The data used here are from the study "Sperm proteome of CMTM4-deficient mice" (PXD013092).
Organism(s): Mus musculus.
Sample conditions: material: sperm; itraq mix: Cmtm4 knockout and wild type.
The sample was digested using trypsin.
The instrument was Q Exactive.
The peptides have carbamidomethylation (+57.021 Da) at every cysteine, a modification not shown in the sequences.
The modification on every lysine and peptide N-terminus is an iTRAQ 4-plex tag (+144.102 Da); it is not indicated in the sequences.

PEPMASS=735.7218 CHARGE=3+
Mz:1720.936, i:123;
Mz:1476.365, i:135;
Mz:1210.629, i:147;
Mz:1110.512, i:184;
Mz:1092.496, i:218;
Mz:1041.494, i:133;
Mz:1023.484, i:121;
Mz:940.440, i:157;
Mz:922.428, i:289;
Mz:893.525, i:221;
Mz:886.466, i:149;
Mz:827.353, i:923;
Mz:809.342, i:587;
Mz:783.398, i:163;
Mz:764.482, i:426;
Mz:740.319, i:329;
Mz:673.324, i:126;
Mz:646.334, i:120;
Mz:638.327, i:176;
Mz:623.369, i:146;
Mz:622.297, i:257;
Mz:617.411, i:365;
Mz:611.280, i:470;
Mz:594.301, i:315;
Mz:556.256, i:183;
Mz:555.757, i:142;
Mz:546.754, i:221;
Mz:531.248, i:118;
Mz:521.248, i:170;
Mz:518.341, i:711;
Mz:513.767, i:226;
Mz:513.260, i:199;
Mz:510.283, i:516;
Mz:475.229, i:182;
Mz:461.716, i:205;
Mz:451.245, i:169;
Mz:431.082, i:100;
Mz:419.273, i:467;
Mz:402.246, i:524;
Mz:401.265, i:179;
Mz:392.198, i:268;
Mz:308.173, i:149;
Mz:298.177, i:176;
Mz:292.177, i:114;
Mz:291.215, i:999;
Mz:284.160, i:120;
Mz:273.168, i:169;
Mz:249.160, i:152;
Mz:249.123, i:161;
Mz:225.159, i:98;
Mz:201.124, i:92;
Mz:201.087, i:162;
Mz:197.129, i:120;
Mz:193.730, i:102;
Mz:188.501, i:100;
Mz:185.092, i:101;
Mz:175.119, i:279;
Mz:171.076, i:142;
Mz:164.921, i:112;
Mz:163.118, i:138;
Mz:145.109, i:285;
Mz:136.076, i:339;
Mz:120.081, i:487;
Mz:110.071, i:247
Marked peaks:
291.215,y1
419.273,y2
518.341,y3
617.411,y4
764.482,y5
893.525,y6
308.173,b1
611.280,b4
740.319,b5
827.353,b6
940.440,b7
1041.494,b8
401.265,y2-H2O
402.246,y2-NH3
809.342,b6-H2O
922.428,b7-H2O
1023.484,b8-H2O
1110.512,b9-H2O
201.087,int AE
201.124,int SI
120.081,imm(F)
136.076,imm(Y)
145.109,intact tag
Proposed sequence: YSTDESITSLAEFVVQK, confident, 99%
Modified residues: only the fixed ones; Molecular formula: C93[13C]6H157N21[15N]2O33; Precursor error: -0.9 ppm; Backbone bonds with an ion: 12 of 16; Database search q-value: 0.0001; Protein match: DnaJ heat shock protein family (Hsp40) member C13 (Dnajc13, D4AFX7); Observed mass: 2204.144 Da; Order taken from the database: S2-D4, S9-A11